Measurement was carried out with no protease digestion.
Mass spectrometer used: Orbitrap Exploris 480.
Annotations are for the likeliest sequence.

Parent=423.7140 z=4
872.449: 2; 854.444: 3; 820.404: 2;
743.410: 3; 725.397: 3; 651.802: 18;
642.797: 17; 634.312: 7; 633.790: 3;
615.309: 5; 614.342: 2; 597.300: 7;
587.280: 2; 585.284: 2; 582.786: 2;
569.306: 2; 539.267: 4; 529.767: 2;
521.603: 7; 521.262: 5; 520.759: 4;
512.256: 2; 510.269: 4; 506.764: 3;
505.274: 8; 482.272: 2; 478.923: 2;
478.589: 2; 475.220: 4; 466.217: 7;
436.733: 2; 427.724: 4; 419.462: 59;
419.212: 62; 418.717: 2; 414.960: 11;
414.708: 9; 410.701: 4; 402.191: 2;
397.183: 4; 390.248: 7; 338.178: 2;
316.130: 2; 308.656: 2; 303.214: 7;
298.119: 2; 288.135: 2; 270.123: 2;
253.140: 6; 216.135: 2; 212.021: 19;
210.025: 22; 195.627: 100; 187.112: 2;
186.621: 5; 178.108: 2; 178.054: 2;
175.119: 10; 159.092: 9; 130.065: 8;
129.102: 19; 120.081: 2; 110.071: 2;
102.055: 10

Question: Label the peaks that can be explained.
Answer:
m/z 175.119: y1 +R
m/z 303.214: y2 +K
m/z 390.248: y3 +S
m/z 195.627: y3++
m/z 505.274: y4 +D
m/z 253.140: y4++
m/z 634.312: y5 +E
m/z 820.404: y6 +W
m/z 410.701: y6++
m/z 475.220: y7++ +E
m/z 539.267: y8++ +K
m/z 582.786: y9++ +S
m/z 478.589: y11+++ +RL
m/z 521.603: y12+++ +E
m/z 615.309: b5
m/z 743.410: b6 +K
m/z 872.449: b7 +E
m/z 436.733: b7++
m/z 529.767: b8++ +W
m/z 651.802: b10++ +ED
m/z 186.621: y3-H2O++
m/z 187.112: y3-NH3++
m/z 308.656: y5-H2O++
m/z 402.191: y6-NH3++
m/z 466.217: y7-H2O++
m/z 397.183: b3-H2O
m/z 510.269: b4-H2O
m/z 597.300: b5-H2O
m/z 725.397: b6-H2O
m/z 854.444: b7-H2O
m/z 427.724: b7-H2O++
m/z 520.759: b8-H2O++
m/z 585.284: b9-H2O++
m/z 642.797: b10-H2O++
m/z 102.055: a1
m/z 419.212: parent-H2O++++
m/z 419.462: parent-NH3++++
m/z 216.135: int. SK
m/z 288.135: int. EW-CO
m/z 298.119: int. EW-H2O
m/z 316.130: int. EW
m/z 159.092: W immonium
m/z 478.923: y11+++ 13C
m/z 521.262: b8-H2O++ 13C

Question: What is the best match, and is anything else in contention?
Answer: EERLSKEWEDSKR
Certainty: confident, 99%